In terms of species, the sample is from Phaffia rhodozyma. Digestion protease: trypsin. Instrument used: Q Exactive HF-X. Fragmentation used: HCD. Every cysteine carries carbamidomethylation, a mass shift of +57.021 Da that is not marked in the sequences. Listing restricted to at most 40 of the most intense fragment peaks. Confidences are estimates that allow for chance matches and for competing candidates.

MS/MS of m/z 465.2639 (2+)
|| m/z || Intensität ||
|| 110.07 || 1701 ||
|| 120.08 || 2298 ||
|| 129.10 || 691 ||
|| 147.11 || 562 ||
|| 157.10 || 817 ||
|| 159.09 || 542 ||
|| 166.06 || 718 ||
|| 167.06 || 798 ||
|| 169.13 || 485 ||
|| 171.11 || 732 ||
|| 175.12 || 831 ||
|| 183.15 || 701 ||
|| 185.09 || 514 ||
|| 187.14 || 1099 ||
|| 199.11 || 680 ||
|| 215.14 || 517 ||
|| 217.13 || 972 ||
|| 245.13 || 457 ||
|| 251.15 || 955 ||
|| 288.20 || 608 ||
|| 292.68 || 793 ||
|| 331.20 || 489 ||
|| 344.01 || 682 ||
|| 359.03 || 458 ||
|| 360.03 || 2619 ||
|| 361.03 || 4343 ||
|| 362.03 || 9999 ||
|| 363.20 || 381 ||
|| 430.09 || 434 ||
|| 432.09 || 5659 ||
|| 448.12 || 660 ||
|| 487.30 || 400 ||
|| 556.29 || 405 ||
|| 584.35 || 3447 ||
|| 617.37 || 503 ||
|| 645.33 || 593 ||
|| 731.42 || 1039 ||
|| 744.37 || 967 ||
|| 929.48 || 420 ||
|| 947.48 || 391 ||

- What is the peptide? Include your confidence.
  {"TPFPIQAR": "95%"}

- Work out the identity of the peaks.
  y5 = 584.35, immonium F = 120.08, y6 = 731.42, y1 = 175.12, y5²⁺ = 292.68, a2 = 171.11, b2 = 199.11, y4 = 487.30

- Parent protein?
  Uridine permease (NCS1, A0A1C9U6B3), residues 99 to 106 (not unique: other genes encoding it, 1).

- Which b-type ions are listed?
  b2.

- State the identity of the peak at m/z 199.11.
  At m/z 199.11: b2, corresponding to the first 2 residues (TP), charge 1+.